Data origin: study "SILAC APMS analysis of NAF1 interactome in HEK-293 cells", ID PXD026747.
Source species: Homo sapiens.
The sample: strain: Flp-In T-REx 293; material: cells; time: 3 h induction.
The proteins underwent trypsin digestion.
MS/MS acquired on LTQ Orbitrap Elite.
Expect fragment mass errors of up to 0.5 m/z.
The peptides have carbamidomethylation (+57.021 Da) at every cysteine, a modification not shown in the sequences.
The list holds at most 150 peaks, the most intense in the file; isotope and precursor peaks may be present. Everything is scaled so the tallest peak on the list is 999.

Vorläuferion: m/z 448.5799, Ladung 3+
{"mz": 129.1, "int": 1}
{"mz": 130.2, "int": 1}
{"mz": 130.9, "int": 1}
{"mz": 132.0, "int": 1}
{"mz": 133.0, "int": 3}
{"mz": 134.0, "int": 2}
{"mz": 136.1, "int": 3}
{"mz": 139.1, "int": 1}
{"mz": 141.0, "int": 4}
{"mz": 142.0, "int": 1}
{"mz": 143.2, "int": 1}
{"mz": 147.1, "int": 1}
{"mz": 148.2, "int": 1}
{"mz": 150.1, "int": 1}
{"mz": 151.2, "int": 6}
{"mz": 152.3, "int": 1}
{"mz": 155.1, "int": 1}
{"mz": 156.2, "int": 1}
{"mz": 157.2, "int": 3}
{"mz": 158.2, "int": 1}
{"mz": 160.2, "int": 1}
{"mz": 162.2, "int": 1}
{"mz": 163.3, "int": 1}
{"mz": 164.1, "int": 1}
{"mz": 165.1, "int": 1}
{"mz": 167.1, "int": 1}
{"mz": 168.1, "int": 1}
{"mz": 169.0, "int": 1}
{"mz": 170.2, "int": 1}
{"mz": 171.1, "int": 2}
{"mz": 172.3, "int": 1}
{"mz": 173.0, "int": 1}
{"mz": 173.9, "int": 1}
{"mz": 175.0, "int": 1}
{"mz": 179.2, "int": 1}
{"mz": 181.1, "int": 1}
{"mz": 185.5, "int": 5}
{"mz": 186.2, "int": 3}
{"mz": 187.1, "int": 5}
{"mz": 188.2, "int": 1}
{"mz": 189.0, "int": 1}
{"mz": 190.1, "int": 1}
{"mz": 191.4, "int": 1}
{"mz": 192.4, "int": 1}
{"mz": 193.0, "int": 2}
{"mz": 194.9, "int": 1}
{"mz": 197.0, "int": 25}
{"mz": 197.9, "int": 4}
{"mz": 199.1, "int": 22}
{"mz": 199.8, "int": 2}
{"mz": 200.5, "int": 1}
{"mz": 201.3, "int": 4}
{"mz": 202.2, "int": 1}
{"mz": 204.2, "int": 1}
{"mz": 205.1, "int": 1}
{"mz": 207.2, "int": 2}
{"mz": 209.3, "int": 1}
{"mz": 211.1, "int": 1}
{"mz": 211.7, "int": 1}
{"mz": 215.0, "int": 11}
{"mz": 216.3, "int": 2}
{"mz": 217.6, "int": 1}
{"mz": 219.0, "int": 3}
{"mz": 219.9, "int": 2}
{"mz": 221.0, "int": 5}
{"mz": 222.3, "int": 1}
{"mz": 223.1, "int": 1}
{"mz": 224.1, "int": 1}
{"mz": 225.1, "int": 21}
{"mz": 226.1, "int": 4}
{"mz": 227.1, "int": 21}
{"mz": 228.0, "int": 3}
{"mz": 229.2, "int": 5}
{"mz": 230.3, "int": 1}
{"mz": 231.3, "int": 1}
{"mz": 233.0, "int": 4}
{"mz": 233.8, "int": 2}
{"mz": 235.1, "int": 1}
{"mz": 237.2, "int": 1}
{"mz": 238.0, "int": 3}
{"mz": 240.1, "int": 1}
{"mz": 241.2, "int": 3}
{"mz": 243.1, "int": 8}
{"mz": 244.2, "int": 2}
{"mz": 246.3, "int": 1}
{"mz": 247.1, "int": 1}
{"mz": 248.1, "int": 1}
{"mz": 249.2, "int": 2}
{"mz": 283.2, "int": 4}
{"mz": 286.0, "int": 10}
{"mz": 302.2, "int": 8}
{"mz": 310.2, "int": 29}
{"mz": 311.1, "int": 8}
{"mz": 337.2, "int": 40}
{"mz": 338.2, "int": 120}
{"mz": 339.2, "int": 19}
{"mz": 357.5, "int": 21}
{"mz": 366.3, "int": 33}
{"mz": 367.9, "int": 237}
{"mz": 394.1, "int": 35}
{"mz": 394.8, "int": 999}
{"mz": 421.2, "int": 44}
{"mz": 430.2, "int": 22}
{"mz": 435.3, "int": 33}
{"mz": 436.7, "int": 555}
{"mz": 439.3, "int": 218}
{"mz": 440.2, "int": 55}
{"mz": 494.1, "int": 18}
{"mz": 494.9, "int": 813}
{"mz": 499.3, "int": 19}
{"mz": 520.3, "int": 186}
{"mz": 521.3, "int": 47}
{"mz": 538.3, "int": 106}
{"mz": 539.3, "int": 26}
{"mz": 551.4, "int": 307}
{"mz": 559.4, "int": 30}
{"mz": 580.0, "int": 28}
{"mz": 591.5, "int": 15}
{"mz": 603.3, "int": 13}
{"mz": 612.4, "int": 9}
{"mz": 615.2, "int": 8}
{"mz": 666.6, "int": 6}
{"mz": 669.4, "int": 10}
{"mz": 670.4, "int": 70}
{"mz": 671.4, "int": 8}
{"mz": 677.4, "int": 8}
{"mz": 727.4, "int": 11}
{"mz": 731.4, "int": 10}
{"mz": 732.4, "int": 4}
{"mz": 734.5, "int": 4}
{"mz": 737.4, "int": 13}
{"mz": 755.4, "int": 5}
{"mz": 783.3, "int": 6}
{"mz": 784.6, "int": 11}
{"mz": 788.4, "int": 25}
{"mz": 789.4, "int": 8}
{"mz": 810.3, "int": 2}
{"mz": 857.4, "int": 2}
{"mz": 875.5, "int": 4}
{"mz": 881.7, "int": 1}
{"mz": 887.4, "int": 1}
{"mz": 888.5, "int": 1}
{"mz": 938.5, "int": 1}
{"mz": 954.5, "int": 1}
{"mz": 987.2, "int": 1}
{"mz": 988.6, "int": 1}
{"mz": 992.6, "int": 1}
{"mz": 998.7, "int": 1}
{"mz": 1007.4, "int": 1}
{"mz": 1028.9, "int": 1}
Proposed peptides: {"ELLTVGQEHWK[+4.0251]": "almost certain, 99%"}
Mods: a SILAC label on K11
Matched intensity: 67%
Bonds covered: 5 of 10
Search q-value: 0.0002
Species: Homo sapiens
Neutral mass: 1342.718 Da
Order not fixed by the main ion series: E1-L2, T4-V5, Q7-H9, W10-K11
Peak assignments:
- 337.2: y2
- 366.3: y5++
- 788.4: y6
- 394.8: y6++
- 494.9: y8++
- 551.4: y9++
- 367.9: y9+++
- 435.3: y7-H2O++
- 225.1: b2-H2O
- 338.2: b3-H2O
- 439.3: b4-H2O
- 538.3: b5-H2O
- 440.2: b4-H2O 13C
- 539.3: b5-H2O 13C
- 789.4: y6 13C